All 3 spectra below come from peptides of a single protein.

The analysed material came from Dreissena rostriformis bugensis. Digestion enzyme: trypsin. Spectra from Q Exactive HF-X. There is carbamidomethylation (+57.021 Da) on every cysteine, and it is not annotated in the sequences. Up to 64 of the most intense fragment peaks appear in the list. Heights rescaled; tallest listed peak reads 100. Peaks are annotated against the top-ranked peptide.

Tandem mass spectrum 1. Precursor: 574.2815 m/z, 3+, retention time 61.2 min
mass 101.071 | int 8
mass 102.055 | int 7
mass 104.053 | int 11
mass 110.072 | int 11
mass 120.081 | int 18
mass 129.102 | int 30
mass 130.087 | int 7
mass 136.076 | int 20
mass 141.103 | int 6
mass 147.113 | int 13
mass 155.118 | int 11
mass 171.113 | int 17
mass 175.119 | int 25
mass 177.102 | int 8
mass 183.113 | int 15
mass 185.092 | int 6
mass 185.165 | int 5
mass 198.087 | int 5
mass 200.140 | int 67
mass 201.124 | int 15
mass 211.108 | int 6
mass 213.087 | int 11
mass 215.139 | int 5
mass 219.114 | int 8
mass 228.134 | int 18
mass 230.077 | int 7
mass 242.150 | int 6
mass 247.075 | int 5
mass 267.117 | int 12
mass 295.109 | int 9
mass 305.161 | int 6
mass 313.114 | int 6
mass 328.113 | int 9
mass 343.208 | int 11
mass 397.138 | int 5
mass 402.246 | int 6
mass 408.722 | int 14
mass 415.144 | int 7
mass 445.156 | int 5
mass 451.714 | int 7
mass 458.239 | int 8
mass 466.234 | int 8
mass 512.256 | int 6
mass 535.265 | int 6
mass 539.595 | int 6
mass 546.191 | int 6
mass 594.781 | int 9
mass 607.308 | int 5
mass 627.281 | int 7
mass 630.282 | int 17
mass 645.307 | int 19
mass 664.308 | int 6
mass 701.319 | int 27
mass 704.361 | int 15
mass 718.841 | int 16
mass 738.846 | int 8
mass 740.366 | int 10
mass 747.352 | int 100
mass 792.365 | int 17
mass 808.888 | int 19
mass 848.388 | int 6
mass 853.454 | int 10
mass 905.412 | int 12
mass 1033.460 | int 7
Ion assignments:
* 175.119 = y1
* 402.246 = y3
* 408.722 = y6++
* 466.234 = y7++
* 594.781 = y9++
* 645.307 = y10++
* 718.841 = y11++
* 747.352 = y12++
* 228.134 = b2
* 738.846 = y12-NH3++
* 211.108 = b2-NH3
* 200.140 = a2
* 101.071 = imm(Q)
* 102.055 = imm(E)
* 120.081 = imm(F)
Candidates:
- NLGFTQEDREENIR (99%)

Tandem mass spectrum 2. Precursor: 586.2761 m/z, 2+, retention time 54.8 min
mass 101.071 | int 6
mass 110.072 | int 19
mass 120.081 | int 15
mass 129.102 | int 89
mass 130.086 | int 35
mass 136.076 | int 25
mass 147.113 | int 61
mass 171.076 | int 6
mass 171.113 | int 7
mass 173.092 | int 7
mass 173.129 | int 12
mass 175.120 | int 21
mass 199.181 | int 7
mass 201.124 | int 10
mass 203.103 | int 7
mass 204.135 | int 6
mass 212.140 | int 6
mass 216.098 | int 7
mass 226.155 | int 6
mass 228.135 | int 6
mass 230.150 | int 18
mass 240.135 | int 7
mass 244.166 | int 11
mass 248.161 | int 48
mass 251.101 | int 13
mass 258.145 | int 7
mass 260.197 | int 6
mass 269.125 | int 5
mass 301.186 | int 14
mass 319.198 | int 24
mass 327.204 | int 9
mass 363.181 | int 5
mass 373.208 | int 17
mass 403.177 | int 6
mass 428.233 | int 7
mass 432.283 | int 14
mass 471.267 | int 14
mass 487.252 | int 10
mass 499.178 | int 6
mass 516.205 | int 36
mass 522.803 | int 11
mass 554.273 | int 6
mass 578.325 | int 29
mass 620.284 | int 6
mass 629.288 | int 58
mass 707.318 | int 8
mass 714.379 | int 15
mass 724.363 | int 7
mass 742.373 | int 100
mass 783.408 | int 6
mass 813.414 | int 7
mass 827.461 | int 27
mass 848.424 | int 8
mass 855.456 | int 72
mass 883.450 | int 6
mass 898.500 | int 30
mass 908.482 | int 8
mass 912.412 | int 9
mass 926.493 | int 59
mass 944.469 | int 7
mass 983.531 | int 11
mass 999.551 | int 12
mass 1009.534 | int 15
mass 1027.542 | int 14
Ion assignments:
* 147.113 = y1
* 373.208 = y3
* 487.252 = y4
* 912.412 = y7
* 129.102 = y1-H2O
* 130.086 = y1-NH3
* 258.145 = y2-H2O
* 120.081 = imm(F)
* 136.076 = imm(Y)
Candidates:
- KMDFYNPEK (99%)

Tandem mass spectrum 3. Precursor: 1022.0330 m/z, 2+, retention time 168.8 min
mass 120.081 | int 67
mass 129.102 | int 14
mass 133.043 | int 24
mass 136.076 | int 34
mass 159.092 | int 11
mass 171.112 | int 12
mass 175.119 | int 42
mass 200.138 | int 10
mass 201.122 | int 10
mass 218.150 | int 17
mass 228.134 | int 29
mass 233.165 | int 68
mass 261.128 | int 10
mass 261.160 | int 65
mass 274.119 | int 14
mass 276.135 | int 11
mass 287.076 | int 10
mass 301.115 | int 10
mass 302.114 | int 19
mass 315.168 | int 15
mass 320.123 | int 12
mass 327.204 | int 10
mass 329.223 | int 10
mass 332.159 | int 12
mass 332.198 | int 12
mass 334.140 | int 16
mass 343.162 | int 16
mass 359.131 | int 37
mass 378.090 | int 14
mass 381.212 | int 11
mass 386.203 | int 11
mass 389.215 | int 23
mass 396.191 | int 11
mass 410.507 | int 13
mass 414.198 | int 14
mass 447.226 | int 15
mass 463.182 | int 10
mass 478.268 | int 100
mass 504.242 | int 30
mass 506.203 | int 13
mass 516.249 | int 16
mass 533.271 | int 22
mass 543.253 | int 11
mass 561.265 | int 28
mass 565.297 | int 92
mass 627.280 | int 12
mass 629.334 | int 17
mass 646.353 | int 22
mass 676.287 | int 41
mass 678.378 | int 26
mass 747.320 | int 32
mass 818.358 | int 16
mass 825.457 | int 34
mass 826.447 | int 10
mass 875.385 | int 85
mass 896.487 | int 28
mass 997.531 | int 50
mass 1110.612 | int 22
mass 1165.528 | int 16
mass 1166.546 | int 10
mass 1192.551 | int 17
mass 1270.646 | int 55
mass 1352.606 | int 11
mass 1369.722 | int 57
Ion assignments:
* 218.150 = y2
* 381.212 = y3
* 478.268 = y4
* 565.297 = y5
* 678.378 = y6
* 825.457 = y7
* 896.487 = y8
* 997.531 = y9
* 1110.612 = y10
* 1270.646 = y11
* 1369.722 = y12
* 261.160 = b2
* 332.198 = b3
* 447.226 = b4
* 504.242 = b5
* 561.265 = b6
* 129.102 = y1-H2O
* 200.138 = y2-H2O
* 201.122 = y2-NH3
* 543.253 = b6-H2O
* 233.165 = a2
* 533.271 = a6
* 171.112 = int. GI
* 228.134 = int. GGI
* 274.119 = int. CI
* 301.115 = int. ADGG
* 327.204 = int. GGIV
* 332.159 = int. PYA
* 334.140 = int. FAD
* 343.162 = int. DGGI
* 120.081 = imm(F)
* 133.043 = imm(C(cam))
* 136.076 = imm(Y)
Candidates:
- LFADGGIVCITAFISPYAK (99%)

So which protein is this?
Uncharacterized protein (DPMN_027140, A0A9D4LU75, Dreissena polymorpha).

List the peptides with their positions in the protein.
NLGFTQEDREENIR (81-94), LFADGGIVCITAFISPYAK (102-120), KMDFYNPEK (554-562).

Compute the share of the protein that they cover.
Sequence coverage: 42/607 residues, 7%.